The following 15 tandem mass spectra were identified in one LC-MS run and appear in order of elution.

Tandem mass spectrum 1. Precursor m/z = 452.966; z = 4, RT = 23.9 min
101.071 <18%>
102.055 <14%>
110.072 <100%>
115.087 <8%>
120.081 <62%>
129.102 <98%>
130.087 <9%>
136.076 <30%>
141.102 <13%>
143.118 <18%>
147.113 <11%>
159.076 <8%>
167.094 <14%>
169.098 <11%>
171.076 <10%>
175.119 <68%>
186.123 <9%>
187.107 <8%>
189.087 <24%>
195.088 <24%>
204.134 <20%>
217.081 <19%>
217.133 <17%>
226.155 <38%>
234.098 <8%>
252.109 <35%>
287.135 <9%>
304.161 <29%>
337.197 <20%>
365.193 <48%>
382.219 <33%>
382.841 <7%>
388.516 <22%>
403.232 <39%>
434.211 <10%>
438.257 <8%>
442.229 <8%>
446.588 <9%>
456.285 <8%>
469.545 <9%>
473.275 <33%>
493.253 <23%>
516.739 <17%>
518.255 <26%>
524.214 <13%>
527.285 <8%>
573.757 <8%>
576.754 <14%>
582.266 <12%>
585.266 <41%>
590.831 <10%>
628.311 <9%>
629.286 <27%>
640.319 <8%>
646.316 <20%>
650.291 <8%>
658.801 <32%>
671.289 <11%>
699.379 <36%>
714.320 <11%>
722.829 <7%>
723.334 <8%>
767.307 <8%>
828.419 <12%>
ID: HGGLQFHRDDQDVER, near certain, 99%
Calculated mass: 1807.8350 Da
Explained intensity: 58%
Cleavages seen: 11 of 14
Protein: Prostaglandin E synthase (PTGES, Q8HZJ2)
Location: 54-68
Explained peaks:
101.071: imm. Q
102.055: imm. E
110.072: imm. H
120.081: imm. F
167.094: a2
175.119: y1
195.088: b2
234.098: b3-H2O
252.109: b3
287.135: y2-NH3
304.161: y2
337.197: a4
365.193: b4
388.516: b10^3
403.232: y3
469.545: b12^3
493.253: b5
516.739: y8^2
518.255: y4
573.757: b10-NH3^2
576.754: y9-NH3^2
582.266: b10^2
585.266: y9^2
628.311: y5-H2O
629.286: y5-NH3
640.319: b6
646.316: y5
650.291: y10-NH3^2
658.801: y10^2
714.320: y11-NH3^2
722.829: y11^2
723.334: y11^2 13C

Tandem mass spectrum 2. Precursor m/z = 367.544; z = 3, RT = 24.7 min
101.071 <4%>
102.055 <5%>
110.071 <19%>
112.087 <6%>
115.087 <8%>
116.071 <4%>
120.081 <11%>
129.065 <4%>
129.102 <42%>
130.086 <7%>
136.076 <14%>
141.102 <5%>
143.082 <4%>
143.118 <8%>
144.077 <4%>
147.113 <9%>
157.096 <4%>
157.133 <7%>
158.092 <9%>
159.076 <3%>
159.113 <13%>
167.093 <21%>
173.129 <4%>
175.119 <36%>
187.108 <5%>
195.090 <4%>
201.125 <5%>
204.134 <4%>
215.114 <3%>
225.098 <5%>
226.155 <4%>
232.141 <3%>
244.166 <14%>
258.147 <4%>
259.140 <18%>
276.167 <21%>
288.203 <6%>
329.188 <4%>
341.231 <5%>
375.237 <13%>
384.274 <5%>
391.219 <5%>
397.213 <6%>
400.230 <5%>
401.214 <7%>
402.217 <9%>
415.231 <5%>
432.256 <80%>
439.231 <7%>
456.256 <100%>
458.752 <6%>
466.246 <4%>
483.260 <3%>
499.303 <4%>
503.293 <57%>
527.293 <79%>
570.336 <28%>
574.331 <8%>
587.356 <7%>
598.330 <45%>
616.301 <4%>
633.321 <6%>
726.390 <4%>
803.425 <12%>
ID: RALDAAAGVTR, near certain, 99%
Calculated mass: 1099.6098 Da
Explained intensity: 69%
Cleavages seen: 8 of 10
Protein: Receptor expression-enhancing protein 6 (A0A3Q2HUQ2)
Location: 161-171
Explained peaks:
101.071: int AG-CO
112.087: imm. R-NH3
115.087: int AA-CO
129.065: int AG
129.102: int GV-CO
143.082: int AA
157.096: int GV
158.092: y1-NH3
173.129: int VT-CO
175.119: y1
201.125: int VT
258.147: int GVT
259.140: y2-NH3
276.167: y2
341.231: b3
375.237: y3
415.231: y4-NH3
432.256: y4
439.231: b4-NH3
456.256: b4
503.293: y5
527.293: b5
570.336: a6
574.331: y6
598.330: b6
726.390: b8

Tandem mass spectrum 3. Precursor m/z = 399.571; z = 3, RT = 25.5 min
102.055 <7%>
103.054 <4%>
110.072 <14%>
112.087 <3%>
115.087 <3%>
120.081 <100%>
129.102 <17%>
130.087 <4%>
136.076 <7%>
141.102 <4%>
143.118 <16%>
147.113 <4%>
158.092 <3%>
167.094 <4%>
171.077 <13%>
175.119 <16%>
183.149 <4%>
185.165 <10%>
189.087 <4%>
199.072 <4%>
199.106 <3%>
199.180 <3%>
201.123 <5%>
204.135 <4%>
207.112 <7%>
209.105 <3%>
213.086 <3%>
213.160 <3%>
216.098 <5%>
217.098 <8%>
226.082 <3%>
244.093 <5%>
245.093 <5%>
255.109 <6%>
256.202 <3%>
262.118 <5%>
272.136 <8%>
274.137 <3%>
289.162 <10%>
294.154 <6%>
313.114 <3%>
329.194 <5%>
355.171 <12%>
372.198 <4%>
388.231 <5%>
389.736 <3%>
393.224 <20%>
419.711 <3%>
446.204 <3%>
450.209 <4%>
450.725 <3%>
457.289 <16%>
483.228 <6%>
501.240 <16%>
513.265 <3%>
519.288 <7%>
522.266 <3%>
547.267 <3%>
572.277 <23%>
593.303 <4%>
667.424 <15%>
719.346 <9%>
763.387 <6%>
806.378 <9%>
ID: IVSTEPLPGRK, very likely, 90%
Calculated mass: 1195.6925 Da
Explained intensity: 15%
Cleavages seen: 4 of 10
Explained peaks:
102.055: imm. E
112.087: imm. R-NH3
129.102: y1-H2O
130.087: y1-NH3
147.113: y1
185.165: a2
213.160: b2
389.736: y7-H2O^2
457.289: y4
667.424: y6

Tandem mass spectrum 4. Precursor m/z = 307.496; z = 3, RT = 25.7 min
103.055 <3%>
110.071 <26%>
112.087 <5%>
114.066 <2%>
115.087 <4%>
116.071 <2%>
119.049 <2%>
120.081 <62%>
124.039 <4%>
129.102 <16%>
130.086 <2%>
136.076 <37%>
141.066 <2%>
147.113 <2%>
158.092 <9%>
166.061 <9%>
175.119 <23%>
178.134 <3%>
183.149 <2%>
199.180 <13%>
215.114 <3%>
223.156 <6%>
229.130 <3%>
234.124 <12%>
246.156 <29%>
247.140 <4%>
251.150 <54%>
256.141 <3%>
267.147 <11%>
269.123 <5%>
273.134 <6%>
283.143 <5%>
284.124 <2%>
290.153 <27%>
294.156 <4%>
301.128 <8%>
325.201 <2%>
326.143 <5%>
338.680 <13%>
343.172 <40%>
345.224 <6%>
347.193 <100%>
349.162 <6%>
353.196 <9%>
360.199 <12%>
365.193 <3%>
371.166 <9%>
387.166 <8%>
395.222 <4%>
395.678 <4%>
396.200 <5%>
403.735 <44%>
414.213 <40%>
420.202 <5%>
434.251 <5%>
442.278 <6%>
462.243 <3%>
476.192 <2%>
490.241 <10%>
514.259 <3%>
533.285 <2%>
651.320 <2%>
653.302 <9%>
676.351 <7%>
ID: LHYFNAR, near certain, 99%
Calculated mass: 919.4664 Da
Explained intensity: 50%
Cleavages seen: 5 of 6
Explained peaks:
110.071: imm. H
112.087: imm. R-NH3
120.081: imm. F
136.076: imm. Y
158.092: y1-NH3
175.119: y1
223.156: a2
229.130: y2-NH3
246.156: y2
251.150: b2
273.134: int HY-CO
301.128: int HY
343.172: y3-NH3
360.199: y3
396.200: b3-H2O
414.213: b3
490.241: y4-NH3
653.302: y5-NH3

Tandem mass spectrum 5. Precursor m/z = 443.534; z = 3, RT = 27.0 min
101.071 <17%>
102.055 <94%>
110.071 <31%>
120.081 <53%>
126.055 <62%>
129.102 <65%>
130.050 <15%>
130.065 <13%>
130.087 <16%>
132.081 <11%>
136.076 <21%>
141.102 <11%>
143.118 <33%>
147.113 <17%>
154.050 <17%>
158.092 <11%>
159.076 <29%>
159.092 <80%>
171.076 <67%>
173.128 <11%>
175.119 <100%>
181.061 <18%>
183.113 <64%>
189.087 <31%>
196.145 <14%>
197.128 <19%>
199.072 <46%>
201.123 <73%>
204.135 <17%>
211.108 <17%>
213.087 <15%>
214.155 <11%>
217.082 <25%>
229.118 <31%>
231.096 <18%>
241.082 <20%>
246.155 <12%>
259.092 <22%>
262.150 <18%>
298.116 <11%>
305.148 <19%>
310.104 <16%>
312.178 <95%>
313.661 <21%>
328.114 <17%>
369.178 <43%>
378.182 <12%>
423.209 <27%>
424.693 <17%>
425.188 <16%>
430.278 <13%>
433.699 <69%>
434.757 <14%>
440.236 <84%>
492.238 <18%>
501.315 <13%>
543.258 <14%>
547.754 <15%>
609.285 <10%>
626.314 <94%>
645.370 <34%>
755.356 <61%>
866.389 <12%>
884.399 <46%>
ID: ESEVEEWQHR, near certain, 99%
Calculated mass: 1327.5793 Da
Explained intensity: 62%
Cleavages seen: 8 of 9
Protein: Ezrin (EZR, F7BPT4)
Location: 517-526
Explained peaks:
101.071: imm. Q
102.055: a1
110.071: imm. H
158.092: y1-NH3
159.092: imm. W
175.119: y1
189.087: a2
199.072: b2-H2O
201.123: int EV-CO
211.108: int EV-H2O
217.082: b2
229.118: int EV
231.096: int EE-CO
241.082: int EE-H2O
259.092: int EE
305.148: y4-NH3^2
312.178: y2
313.661: y4^2
328.114: b3-H2O
369.178: y5-H2O^2
378.182: y5^2
423.209: y3-NH3
433.699: y6-H2O^2
440.236: y3
492.238: y7^2
547.754: y8-H2O^2
609.285: y4-NH3
626.314: y4
755.356: y5
866.389: y6-H2O
884.399: y6

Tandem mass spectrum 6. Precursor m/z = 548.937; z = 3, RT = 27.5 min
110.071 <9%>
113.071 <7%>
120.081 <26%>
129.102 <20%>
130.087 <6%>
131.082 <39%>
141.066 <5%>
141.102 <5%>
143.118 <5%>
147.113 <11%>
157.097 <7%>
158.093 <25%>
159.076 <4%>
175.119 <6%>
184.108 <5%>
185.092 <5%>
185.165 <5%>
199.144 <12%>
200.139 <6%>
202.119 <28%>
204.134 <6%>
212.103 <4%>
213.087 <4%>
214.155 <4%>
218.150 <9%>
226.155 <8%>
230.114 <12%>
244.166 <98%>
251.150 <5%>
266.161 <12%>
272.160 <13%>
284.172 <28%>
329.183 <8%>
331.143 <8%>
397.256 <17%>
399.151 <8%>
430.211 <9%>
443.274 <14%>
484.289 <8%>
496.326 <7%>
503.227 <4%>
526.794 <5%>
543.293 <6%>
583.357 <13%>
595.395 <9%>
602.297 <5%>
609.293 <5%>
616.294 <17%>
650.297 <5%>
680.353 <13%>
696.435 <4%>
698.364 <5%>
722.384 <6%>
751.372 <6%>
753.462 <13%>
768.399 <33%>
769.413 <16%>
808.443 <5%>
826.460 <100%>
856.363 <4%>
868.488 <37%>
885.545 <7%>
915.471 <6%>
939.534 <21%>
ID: GTVRPAADFNPDADAK, very likely, 90%
Calculated mass: 1643.7903 Da
Explained intensity: 22%
Cleavages seen: 6 of 15
Protein: Annexin (ANXA6, F6W787)
Location: 355-370
Explained peaks:
120.081: imm. F
129.102: y1-H2O
130.087: y1-NH3
131.082: a2
141.066: b2-H2O
147.113: y1
159.076: b2
200.139: y2-H2O
218.150: y2
616.294: y6
751.372: b8-NH3
768.399: b8
915.471: b9

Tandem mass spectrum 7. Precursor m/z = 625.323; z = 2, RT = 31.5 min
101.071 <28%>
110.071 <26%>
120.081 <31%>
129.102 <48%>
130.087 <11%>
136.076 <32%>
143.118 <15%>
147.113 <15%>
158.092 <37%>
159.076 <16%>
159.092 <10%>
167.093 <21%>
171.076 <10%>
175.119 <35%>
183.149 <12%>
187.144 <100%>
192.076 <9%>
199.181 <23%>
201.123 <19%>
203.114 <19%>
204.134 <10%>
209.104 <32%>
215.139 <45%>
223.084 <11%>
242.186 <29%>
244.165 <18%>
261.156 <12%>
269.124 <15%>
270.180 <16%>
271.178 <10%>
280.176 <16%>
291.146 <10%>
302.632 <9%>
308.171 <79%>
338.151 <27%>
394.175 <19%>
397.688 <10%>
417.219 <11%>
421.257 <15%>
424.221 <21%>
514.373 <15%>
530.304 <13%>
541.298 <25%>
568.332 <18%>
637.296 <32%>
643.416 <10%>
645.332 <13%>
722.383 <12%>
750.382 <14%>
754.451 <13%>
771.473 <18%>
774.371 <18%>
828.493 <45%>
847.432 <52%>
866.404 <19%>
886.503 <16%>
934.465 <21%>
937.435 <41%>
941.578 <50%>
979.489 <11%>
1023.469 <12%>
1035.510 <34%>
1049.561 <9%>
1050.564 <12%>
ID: TLTSPLGSVSC(cam)K, very likely, 90%
Calculated mass: 1248.6384 Da
Explained intensity: 30%
Cleavages seen: 7 of 11
Protein: N-acetyllactosaminide beta-1,6-N-acetylglucosaminyl-transferase (LOC100063291, A0A9L0R1I6)
Location: 392-403
Explained peaks:
129.102: y1-H2O
130.087: y1-NH3
147.113: y1
187.144: a2
215.139: b2
394.175: y3
424.221: y8^2
541.298: int PLGSVS
637.296: y6
750.382: y7
847.432: y8
934.465: y9
1035.510: y10
Apparently also in the isolation window: AHNTHNFYDQELILR, charge 3, m/z 624.31; its peaks: y1 175.119, b2 209.104, y4 514.373, y5 643.416, y6 771.473, y7 886.503, y8 1049.561

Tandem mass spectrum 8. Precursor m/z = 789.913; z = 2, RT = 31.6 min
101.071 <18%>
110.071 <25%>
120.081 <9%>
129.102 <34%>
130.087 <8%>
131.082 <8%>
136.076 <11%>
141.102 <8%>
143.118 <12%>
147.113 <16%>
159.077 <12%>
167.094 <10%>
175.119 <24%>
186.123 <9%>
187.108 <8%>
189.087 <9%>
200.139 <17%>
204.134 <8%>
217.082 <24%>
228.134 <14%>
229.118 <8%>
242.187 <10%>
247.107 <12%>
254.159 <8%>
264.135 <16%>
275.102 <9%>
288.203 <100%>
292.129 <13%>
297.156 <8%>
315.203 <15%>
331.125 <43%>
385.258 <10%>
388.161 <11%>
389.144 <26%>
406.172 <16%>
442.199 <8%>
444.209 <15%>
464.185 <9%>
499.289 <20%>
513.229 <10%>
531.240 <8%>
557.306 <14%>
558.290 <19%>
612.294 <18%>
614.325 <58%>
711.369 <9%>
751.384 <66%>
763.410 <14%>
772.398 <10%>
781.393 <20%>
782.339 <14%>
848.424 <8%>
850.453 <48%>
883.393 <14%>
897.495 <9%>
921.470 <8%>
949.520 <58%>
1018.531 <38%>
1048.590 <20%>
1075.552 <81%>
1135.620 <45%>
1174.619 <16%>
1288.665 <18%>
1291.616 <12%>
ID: SENLSVVVHGPGDLR, near certain, 99%
Calculated mass: 1577.8162 Da
Explained intensity: 51%
Cleavages seen: 11 of 14
Protein: Sorbitol dehydrogenase (SORD, A0A9L0SN19)
Location: 6-20
Explained peaks:
110.071: imm. H
175.119: y1
187.108: int SV
189.087: a2
200.139: int NL-CO
217.082: b2
228.134: int NL
229.118: int DL
288.203: y2
331.125: b3
444.209: b4
513.229: b5-H2O
531.240: b5
557.306: y5
612.294: b6-H2O
614.325: y6
711.369: b7-H2O
751.384: y7
850.453: y8
949.520: y9
1048.590: y10
1135.620: y11
1291.616: b13

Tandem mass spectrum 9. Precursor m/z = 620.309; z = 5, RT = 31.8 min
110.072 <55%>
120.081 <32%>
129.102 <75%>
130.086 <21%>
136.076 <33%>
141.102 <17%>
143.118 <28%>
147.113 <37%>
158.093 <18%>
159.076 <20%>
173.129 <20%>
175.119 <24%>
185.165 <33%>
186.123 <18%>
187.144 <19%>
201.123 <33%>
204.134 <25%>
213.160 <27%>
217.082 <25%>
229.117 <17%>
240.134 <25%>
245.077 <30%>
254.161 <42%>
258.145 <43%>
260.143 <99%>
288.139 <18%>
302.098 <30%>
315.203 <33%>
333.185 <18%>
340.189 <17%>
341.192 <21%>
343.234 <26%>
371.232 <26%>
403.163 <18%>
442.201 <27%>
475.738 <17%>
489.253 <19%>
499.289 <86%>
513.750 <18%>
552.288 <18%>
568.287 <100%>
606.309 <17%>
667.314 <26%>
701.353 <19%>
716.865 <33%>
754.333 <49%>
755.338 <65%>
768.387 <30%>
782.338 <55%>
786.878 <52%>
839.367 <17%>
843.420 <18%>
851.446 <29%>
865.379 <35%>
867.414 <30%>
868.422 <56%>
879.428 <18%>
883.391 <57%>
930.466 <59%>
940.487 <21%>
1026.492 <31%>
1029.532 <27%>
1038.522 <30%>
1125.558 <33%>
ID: RPSPNDDTLDEGVGLVHSSTAAEHIPSPAK, very likely, 90%
Calculated mass: 3096.5112 Da
Explained intensity: 35%
Cleavages seen: 12 of 29
Explained peaks:
110.072: imm. H
129.102: y1-H2O
130.086: y1-NH3
147.113: y1
201.123: y2-NH3
254.161: b2
302.098: int DEG
315.203: y3
341.192: b3
442.201: b8^2
499.289: y5
552.288: b5
667.314: b6
701.353: y21^3
716.865: y14^2
782.338: b7
851.446: y17^2
865.379: b8-H2O
883.391: b8

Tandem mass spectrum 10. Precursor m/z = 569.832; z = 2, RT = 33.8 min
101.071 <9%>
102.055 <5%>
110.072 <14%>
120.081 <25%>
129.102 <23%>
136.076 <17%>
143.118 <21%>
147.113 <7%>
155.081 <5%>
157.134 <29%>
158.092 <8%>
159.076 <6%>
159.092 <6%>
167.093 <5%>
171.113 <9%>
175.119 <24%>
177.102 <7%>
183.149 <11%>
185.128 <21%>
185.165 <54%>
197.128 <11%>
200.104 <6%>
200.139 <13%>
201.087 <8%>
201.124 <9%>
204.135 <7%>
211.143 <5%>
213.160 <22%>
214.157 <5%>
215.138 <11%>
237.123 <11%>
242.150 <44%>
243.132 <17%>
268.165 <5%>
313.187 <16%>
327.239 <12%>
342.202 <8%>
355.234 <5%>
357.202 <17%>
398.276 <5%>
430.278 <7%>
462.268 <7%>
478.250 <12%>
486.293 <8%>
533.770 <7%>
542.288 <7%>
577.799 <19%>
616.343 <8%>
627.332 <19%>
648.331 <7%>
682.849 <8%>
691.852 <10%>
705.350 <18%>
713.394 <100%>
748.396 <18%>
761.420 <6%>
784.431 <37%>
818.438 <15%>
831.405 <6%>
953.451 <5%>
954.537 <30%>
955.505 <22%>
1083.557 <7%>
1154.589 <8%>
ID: ALGLAPGELAAR, near certain, 99%
Calculated mass: 1137.6506 Da
Explained intensity: 38%
Cleavages seen: 7 of 11
Protein: Immunity related GTPase Q (IRGQ, A0A9L0RFU6)
Location: 549-560
Explained peaks:
102.055: imm. E
157.134: a2
158.092: y1-NH3
175.119: y1
185.128: b2
214.157: a3
242.150: b3
327.239: a4
355.234: b4
357.202: y7^2
430.278: y4
542.288: y5-NH3
616.343: y6
713.394: y7
784.431: y8
954.537: y10

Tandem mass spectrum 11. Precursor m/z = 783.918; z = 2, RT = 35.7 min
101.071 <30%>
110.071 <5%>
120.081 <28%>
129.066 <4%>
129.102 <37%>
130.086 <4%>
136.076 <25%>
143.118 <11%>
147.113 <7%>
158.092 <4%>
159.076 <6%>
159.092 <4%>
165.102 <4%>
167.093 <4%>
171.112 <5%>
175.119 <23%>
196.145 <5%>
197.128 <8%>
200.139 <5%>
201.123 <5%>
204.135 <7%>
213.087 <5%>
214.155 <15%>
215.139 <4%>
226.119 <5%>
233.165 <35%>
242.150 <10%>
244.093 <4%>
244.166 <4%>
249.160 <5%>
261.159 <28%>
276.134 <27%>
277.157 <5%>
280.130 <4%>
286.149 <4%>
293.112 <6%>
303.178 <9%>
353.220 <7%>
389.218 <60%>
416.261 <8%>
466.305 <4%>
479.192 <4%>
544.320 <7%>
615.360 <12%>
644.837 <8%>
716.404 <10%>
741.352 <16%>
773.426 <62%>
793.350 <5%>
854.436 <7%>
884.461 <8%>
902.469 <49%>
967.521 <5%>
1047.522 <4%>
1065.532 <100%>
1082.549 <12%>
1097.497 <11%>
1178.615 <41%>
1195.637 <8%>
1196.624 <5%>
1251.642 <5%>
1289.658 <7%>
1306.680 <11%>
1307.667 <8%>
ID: IFQIYEGTAQIQR, near certain, 99%
Calculated mass: 1565.8202 Da
Explained intensity: 73%
Cleavages seen: 11 of 12
Protein: Medium-chain specific acyl-CoA dehydrogenase, mitochondrial (ACADM, A0A3Q2HVF7)
Location: 402-414
Explained peaks:
101.071: imm. Q
120.081: imm. F
136.076: imm. Y
158.092: y1-NH3
159.076: int GT
175.119: y1
214.155: int QI-CO
233.165: a2
242.150: int QI
249.160: int IY-CO
261.159: b2
276.134: int FQ
277.157: int IY
286.149: y2-NH3
293.112: int YE
303.178: y2
389.218: b3
416.261: y3
544.320: y4
615.360: y5
644.837: y11-H2O^2
716.404: y6
773.426: y7
884.461: y8-H2O
902.469: y8
1047.522: y9-H2O
1065.532: y9
1178.615: y10
1289.658: y11-NH3
1306.680: y11

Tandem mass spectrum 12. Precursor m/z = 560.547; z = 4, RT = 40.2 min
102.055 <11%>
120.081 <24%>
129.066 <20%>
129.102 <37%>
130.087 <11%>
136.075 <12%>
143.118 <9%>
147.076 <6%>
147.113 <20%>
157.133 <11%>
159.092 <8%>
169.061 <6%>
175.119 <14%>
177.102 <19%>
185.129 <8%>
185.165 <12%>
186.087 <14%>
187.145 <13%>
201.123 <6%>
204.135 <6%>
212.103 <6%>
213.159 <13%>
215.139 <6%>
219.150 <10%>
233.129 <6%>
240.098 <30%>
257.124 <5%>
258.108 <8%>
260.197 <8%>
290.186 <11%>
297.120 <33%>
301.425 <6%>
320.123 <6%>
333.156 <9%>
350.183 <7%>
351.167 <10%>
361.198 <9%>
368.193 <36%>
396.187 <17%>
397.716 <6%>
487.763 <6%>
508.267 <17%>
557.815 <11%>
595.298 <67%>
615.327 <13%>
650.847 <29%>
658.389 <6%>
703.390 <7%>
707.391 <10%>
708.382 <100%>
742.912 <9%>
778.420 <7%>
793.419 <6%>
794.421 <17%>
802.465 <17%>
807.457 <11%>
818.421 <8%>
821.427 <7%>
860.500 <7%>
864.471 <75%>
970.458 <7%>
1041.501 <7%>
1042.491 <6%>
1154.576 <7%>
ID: GQNAALEAAIADAEQRGELAIK, very likely, 90%
Calculated mass: 2238.1604 Da
Explained intensity: 19%
Cleavages seen: 9 of 21
Protein: Keratin, type II cytoskeletal 8 (KRT8, A0A5F5PVN6)
Location: 332-353
Explained peaks:
102.055: imm. E
129.102: y1-H2O
130.087: y1-NH3
147.113: y1
169.061: b2-NH3
186.087: b2
260.197: y2
557.815: y10^2
615.327: y11^2
650.847: y12^2
707.391: y13^2
742.912: y14^2
778.420: y15^2

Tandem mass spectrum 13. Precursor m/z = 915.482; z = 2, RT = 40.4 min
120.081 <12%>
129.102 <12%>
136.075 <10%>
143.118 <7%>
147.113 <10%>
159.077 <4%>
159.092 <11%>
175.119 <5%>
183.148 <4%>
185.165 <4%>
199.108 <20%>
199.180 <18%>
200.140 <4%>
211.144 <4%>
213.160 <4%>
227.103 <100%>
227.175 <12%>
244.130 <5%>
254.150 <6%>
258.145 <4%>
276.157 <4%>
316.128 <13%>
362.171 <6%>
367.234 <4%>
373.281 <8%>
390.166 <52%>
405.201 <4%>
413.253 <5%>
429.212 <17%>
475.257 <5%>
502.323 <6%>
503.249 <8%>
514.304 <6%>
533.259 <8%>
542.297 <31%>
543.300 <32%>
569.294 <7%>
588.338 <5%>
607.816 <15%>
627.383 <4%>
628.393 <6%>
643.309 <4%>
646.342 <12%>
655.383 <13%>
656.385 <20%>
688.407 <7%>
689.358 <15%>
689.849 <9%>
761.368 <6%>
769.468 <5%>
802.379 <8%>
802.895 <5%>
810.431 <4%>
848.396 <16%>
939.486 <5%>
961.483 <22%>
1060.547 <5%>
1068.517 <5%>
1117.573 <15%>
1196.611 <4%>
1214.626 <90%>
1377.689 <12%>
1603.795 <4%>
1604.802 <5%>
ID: LLPEYPGVLSDIQEEK, near certain, 99%
Calculated mass: 1828.9458 Da
Explained intensity: 49%
Cleavages seen: 13 of 15
Protein: Dihydrofolate reductase (DHFR, F6PUB9)
Location: 180-195
Explained peaks:
129.102: y1-H2O
136.075: imm. Y
147.113: y1
199.180: a2
227.175: b2
254.150: int PGV
258.145: y2-H2O
276.157: y2
367.234: int PGVL
390.166: int PEY
405.201: y3
503.249: int LPEY
533.259: y4
569.294: int PGVLSD
607.816: y11^2
643.309: int PEYPGV
646.342: y5
689.358: y12^2
761.368: y6
848.396: y7
961.483: y8
1060.547: y9
1117.573: y10
1196.611: y11-H2O
1214.626: y11
1377.689: y12
1603.795: y14
1604.802: y14 13C

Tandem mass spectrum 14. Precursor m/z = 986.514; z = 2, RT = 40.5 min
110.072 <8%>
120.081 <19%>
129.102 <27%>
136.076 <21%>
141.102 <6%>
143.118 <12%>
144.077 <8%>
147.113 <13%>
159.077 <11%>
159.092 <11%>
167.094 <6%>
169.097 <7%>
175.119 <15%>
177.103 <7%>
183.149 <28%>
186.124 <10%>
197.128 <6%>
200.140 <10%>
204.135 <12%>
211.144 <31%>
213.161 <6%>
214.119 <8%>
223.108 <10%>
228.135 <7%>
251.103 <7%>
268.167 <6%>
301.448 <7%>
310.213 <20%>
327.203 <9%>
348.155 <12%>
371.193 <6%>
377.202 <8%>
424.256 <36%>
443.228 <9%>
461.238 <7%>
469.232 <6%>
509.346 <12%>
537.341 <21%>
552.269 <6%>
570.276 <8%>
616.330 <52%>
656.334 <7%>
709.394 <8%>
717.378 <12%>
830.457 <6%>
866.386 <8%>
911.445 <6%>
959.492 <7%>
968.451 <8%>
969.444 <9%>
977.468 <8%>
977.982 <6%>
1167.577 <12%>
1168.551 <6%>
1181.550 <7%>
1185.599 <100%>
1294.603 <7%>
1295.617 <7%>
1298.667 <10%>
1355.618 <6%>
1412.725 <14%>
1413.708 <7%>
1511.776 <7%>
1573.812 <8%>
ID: SYPIVNIPEELTPAATEK, near certain, 99%
Calculated mass: 1971.0201 Da
Explained intensity: 52%
Cleavages seen: 10 of 17
Protein: Carboxylic ester hydrolase (LOC106782960, A0A9L0RRU9)
Location: 383-400
Explained peaks:
129.102: y1-H2O
136.076: imm. Y
147.113: y1
223.108: a2
251.103: b2
310.213: int PIV
327.203: int IVN
348.155: b3
377.202: y3
424.256: int PIVN
443.228: b4-H2O
461.238: b4
469.232: int IPEE
537.341: int PIVNI
570.276: int PEELT
616.330: y6
656.334: b6-H2O
717.378: y7
830.457: y8
1167.577: y11-H2O
1185.599: y11
1412.725: y13

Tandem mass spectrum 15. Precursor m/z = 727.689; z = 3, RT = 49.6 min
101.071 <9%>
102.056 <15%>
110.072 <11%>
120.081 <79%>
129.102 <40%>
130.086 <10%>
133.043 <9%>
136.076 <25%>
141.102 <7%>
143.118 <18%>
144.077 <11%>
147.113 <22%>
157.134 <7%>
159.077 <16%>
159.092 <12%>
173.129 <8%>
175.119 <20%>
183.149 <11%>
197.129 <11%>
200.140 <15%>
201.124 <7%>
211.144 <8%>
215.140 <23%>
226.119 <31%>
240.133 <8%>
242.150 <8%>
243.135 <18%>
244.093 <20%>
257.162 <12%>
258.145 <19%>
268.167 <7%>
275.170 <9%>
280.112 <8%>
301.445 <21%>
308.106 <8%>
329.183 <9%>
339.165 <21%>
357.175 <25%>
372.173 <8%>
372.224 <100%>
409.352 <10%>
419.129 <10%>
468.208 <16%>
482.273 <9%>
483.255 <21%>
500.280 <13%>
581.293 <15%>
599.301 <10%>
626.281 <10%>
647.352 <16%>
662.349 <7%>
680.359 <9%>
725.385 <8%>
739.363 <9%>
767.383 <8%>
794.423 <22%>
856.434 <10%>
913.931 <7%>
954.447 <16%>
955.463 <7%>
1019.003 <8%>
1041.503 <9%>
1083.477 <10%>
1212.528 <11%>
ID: ELNELVSAIEEC(cam)FFQPQK, near certain, 99%
Calculated mass: 2180.0460 Da
Explained intensity: 70%
Cleavages seen: 13 of 17
Explained peaks:
101.071: imm. Q
102.056: a1
120.081: imm. F
129.102: y1-H2O
130.086: y1-NH3
133.043: imm. C(cam)
147.113: y1
159.077: int SA
215.140: a2
226.119: int QP
243.135: b2
244.093: int NE
257.162: y2-H2O
258.145: y2-NH3
275.170: y2
280.112: int C(cam)F-CO
308.106: int C(cam)F
329.183: a3
339.165: b3-H2O
357.175: b3
372.173: int IEE
372.224: y3
468.208: b4-H2O
482.273: y4-H2O
483.255: y4-NH3
500.280: y4
581.293: b5-H2O
599.301: b5
647.352: y5
680.359: b6-H2O
767.383: b7-H2O
794.423: y6
856.434: b8
954.447: y7
1083.477: y8
1212.528: y9

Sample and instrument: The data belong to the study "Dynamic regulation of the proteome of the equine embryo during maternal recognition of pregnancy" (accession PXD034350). The material is from Equus caballus. Sample conditions: material: embryo (conceptus). Digestion of the proteins employed trypsin. Fragmentation was carried out by HCD, with Q Exactive HF as the instrument.